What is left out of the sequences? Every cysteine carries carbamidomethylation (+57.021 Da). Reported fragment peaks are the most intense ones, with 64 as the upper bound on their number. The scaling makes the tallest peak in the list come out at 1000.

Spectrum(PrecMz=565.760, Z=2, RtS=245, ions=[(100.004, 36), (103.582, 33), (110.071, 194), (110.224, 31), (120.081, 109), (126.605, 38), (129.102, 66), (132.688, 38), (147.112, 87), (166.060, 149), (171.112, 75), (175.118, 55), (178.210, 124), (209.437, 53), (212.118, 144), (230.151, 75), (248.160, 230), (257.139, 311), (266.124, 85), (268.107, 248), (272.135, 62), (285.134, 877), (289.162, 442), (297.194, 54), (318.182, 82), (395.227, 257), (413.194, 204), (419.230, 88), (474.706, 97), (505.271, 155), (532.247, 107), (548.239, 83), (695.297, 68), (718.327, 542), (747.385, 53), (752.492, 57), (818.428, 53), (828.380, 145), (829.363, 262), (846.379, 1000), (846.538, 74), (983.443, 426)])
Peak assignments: 175.118 -> y1 +R, 289.162 -> y2 +N, 532.247 -> y4 +QD, 718.327 -> y5 +W, 846.379 -> y6 +Q, 983.443 -> y7 +H, 285.134 -> b2 +FH, 413.194 -> b3 +Q, 272.135 -> y2-NH3, 828.380 -> y6-H2O, 829.363 -> y6-NH3, 257.139 -> a2, 266.124 -> int(HQ), 110.071 -> immonium H, 120.081 -> immonium F
First choice: FHQWQDNR - 99%
Mods: none; Elemental formula: C50H67N17O14; Explained intensity: 65%; Backbone bonds with an ion: 6 of 7; Precursor neutral mass: 1129.505 Da; Residues the ladder does not order: Q5-D6

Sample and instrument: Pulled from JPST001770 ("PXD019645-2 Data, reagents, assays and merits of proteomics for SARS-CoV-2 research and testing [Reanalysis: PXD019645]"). The proteins had been digested by trypsin. Spectra were acquired on Orbitrap Fusion Lumos.